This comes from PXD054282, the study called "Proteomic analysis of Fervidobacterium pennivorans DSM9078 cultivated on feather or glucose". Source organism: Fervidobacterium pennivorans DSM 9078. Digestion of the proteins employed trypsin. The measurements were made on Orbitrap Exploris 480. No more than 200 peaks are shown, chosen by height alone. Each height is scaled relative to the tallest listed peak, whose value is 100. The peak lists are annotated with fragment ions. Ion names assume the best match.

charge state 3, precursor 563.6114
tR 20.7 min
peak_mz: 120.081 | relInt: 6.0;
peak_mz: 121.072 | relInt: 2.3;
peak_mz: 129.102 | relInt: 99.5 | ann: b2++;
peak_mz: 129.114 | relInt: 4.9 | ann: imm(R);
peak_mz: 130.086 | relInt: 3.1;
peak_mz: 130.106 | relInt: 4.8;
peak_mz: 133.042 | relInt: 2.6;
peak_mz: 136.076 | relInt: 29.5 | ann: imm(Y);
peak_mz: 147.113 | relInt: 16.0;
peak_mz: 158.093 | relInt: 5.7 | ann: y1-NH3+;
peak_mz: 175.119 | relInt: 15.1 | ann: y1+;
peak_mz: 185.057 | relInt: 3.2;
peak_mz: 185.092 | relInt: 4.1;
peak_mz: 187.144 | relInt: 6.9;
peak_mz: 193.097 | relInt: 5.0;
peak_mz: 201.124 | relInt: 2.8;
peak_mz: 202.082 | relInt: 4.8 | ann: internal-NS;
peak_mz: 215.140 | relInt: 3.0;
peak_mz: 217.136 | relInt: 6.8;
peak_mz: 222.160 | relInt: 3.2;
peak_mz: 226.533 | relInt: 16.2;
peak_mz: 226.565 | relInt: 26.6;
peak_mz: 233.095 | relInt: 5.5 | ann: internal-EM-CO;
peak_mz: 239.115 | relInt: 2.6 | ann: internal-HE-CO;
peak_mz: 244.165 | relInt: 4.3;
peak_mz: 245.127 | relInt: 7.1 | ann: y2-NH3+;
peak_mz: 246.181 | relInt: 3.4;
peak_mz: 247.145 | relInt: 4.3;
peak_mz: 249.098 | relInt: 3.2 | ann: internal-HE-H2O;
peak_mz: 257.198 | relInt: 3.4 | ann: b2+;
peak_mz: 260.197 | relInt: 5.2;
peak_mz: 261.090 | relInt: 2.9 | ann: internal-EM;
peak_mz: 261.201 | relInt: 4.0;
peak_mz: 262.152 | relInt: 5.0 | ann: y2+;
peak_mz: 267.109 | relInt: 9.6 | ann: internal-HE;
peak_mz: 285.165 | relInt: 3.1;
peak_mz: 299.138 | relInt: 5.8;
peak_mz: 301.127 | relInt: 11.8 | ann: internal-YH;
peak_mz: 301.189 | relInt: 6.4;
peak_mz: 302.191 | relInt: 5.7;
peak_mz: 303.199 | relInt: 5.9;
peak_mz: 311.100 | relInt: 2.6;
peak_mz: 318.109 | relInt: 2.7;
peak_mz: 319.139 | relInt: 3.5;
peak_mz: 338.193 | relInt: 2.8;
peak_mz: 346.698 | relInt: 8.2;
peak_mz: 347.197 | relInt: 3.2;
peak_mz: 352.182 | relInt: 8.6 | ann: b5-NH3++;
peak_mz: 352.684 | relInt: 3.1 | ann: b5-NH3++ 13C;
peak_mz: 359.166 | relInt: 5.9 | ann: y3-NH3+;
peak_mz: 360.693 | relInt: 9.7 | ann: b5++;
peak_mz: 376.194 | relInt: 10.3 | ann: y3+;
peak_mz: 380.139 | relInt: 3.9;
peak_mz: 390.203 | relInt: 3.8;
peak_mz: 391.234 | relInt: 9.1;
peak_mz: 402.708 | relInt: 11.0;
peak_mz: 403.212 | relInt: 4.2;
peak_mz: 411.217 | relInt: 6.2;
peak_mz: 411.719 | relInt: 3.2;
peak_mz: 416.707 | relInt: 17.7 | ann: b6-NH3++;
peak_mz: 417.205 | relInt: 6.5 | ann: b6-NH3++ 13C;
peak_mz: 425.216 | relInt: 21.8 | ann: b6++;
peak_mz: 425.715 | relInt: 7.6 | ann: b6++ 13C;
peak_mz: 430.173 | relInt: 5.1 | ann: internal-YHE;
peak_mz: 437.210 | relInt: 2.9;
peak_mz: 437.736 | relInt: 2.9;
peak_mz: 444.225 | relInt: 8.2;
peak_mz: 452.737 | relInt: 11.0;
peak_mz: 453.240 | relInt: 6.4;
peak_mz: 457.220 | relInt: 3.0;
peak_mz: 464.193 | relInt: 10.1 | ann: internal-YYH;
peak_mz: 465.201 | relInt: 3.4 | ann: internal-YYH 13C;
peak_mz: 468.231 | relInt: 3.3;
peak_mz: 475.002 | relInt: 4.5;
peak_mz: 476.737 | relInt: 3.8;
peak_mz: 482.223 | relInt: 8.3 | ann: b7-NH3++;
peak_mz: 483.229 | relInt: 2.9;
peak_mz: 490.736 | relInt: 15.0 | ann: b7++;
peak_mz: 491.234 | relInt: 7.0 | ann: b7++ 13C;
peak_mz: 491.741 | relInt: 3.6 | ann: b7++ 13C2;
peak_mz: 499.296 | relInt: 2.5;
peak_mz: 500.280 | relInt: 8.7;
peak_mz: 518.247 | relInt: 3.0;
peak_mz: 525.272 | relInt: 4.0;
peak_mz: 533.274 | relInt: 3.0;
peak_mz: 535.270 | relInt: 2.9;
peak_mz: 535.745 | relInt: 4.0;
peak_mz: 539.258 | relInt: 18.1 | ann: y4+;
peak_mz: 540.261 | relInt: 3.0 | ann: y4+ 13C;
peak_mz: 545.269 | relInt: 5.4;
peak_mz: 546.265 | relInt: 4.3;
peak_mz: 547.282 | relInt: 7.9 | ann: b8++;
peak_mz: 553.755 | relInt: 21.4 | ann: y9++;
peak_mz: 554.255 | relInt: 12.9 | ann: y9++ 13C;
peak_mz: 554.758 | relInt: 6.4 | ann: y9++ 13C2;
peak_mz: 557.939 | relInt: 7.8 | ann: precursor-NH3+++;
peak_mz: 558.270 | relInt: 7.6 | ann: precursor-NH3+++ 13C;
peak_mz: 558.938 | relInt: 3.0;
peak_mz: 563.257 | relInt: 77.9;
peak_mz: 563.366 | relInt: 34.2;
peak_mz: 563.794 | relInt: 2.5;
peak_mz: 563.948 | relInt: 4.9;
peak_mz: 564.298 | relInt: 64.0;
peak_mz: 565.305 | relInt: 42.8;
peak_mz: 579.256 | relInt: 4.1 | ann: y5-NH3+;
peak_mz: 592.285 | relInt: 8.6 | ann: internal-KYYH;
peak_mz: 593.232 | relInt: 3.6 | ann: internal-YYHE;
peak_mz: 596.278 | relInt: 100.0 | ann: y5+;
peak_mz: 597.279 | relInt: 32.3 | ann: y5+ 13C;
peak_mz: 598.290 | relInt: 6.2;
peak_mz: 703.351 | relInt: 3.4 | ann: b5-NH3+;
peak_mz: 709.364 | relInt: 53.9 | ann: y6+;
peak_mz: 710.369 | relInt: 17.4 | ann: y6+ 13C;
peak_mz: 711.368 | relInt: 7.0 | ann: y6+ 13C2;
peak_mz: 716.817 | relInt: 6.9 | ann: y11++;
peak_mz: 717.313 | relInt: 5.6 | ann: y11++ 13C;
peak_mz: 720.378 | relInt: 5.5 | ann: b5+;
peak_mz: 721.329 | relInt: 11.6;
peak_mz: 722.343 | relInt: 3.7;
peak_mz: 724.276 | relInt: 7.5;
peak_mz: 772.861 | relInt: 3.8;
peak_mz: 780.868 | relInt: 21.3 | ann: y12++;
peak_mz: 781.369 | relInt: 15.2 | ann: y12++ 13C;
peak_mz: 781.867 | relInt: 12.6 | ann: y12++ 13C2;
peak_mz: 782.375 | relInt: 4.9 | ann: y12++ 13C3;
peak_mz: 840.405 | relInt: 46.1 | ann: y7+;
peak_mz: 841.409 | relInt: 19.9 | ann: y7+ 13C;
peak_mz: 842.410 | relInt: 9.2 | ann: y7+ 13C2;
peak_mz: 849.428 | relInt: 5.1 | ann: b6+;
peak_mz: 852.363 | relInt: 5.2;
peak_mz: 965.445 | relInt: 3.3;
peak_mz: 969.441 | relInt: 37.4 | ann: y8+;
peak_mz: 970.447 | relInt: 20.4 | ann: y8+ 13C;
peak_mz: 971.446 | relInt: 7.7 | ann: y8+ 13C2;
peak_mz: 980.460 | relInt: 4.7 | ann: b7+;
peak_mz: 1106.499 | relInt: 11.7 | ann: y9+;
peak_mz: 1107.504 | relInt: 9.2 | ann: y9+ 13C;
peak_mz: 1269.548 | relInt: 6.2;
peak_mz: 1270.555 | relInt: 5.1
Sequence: KKYYHEMIGYNSR, 0.99
Chemical formula: C76H113N21O21S; Monoisotopic mass: 1687.8141 Da; Error: -1.0 ppm; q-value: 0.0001; Protein: PLP-dependent enzyme possibly involved in cell wall biogenesis (Ferpe_0596, H9UB33); Taxon: Fervidobacterium pennivorans; Order not shown by the fragments: none